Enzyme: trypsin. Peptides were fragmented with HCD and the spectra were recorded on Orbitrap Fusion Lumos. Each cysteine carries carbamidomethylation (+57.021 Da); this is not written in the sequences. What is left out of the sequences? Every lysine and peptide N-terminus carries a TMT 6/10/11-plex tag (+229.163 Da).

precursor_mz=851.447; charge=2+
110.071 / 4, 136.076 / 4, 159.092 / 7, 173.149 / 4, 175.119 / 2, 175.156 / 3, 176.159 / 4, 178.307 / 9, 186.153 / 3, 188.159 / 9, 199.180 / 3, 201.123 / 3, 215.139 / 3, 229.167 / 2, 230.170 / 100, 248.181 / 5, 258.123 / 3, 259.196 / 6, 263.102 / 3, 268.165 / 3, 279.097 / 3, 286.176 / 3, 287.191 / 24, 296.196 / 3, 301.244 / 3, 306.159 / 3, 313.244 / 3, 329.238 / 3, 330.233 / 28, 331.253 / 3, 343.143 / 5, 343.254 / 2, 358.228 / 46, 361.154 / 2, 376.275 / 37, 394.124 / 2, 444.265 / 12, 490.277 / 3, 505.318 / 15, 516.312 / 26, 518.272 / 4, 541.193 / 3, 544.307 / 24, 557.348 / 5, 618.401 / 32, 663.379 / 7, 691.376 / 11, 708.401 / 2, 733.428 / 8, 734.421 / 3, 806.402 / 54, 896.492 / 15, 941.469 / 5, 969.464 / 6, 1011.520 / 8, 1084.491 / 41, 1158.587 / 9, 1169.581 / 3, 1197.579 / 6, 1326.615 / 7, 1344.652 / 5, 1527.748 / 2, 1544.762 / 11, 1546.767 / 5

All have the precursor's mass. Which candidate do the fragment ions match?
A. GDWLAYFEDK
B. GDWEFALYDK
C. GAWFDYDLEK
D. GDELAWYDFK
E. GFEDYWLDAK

C fits best. Series b and y, matched ions: 3 for A, 3 for B, 16 for C, 3 for D and 3 for E.

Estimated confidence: 0.99
Matched peaks: 136.076 -> immonium Y; 159.092 -> immonium W; 230.170 -> intact tag; 258.123 -> int(AW); 259.196 -> a1; 263.102 -> int(FD); 279.097 -> int(DY); 287.191 -> b1; 330.233 -> a2; 358.228 -> b2; 376.275 -> y1; 394.124 -> int(DYD); 505.318 -> y2; 516.312 -> a3; 541.193 -> int(FDYD); 544.307 -> b3; 618.401 -> y3; 663.379 -> a4; 691.376 -> b4; 733.428 -> y4; 806.402 -> b5; 896.492 -> y5; 941.469 -> a6; 969.464 -> b6; 1011.520 -> y6; 1084.491 -> b7; 1158.587 -> y7; 1169.581 -> a8; 1197.579 -> b8; 1326.615 -> b9